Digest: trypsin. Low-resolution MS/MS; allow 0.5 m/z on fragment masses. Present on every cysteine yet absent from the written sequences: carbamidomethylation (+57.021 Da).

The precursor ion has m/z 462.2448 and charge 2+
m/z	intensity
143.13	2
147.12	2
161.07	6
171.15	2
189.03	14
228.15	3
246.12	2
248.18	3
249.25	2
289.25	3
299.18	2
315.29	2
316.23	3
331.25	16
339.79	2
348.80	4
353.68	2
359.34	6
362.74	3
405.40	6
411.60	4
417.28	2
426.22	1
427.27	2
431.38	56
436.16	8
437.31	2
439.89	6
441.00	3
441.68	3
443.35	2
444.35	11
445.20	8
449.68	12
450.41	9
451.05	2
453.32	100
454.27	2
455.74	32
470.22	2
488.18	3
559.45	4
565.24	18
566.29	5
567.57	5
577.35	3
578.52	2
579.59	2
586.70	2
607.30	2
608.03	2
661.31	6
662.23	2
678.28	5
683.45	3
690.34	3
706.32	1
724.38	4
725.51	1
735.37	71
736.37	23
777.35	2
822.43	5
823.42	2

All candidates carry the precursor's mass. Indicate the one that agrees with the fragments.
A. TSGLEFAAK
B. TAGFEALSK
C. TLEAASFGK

Choice A (TSGLEFAAK).

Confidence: confident, 99%
Annotated peaks: {"y1+": 147.12, "a2+": 161.07, "b2+": 189.03, "b3-H2O+": 228.15, "y3+": 289.25, "y4+": 436.16, "y4+ 13C": 437.31, "precursor-H2O++": 453.32, "b5+": 488.18, "y5+": 565.24, "y5+ 13C": 566.29, "a6+": 607.30, "y6-NH3+": 661.31, "y6-NH3+ 13C": 662.23, "b7+": 706.32, "y7+": 735.37, "y7+ 13C": 736.37, "b8+": 777.35, "y8+": 822.43, "y8+ 13C": 823.42}